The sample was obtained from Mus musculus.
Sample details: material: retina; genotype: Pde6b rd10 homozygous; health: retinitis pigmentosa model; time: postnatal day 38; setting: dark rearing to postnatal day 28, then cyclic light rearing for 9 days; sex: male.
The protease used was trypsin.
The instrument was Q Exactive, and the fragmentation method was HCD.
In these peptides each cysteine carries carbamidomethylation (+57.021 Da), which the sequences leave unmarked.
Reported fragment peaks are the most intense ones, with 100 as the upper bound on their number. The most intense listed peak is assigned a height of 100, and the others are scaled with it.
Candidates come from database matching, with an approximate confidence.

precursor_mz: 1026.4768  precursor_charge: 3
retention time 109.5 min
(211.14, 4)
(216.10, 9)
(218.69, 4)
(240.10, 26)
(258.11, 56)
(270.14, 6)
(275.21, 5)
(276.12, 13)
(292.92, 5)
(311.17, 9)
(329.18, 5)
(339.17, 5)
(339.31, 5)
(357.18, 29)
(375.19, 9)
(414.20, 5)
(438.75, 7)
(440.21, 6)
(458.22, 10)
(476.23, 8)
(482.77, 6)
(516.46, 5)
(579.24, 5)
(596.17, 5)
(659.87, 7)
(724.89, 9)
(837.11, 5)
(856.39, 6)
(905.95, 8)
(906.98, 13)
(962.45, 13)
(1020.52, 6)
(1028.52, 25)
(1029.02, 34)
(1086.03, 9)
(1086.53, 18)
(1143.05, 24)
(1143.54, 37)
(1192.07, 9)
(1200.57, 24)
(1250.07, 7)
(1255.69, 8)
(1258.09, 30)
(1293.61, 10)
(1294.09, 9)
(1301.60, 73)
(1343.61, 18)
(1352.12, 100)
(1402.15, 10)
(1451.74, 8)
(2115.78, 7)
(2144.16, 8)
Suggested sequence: SSTVTSDDNDNEYTTELELSPFSTIRR
Probability: 90%
Next best: -
Elemental formula: C128H201N35O53
Calculated monoisotopic mass: 3076.4109 Da
Error: -0.8 ppm
Explained intensity: 66%
Backbone bonds with an ion: 11 of 26
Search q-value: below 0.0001
Protein: Prosaposin receptor GPR37 (Gpr37, Q9QY42)
Stretches of unproven order: S1-T3, N11-E12, Y13-E16, L17-S20, P21-R27
Fragment annotation: 1352.12 y23++; 1301.60 y22++; 258.11 b3-H2O; 1029.02 y17++ isotope; 1258.09 y21++; 357.18 b4-H2O; 1028.52 y17++; 1200.57 y20++; 1143.05 y19++; 1343.61 y23-NH3++; 1086.53 y18++ isotope; 276.12 b3; 906.98 y15++; 458.22 b5-H2O; 375.19 b4; 1086.03 y18++; 1192.07 y20-NH3++; 476.23 b5; 659.87 y11++; 438.75 y7++